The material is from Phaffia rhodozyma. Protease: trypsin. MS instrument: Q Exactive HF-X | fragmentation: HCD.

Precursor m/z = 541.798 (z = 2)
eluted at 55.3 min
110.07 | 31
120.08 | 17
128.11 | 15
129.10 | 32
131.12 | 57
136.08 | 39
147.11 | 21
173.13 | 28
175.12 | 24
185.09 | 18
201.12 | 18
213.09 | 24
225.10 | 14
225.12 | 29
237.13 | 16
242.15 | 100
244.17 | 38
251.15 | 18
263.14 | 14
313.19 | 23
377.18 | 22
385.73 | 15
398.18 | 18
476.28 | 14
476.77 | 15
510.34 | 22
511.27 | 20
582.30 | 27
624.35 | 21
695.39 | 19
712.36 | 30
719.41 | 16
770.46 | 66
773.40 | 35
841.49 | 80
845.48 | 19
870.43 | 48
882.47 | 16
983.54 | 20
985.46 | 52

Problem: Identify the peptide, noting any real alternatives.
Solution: VTYVNYVPK
Match confidence: high

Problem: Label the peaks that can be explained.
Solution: 129.10 -> y1-H2O, 136.08 -> Y immonium, 147.11 -> y1, 173.13 -> a2, 201.12 -> b2, 244.17 -> y2, 719.41 -> y6, 882.47 -> y7

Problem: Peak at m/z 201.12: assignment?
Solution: The peak at m/z 201.12 is assigned to b2, which represents the first 2 residues (VT), charge 1+.

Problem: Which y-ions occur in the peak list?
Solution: y1, y2, y6 and y7.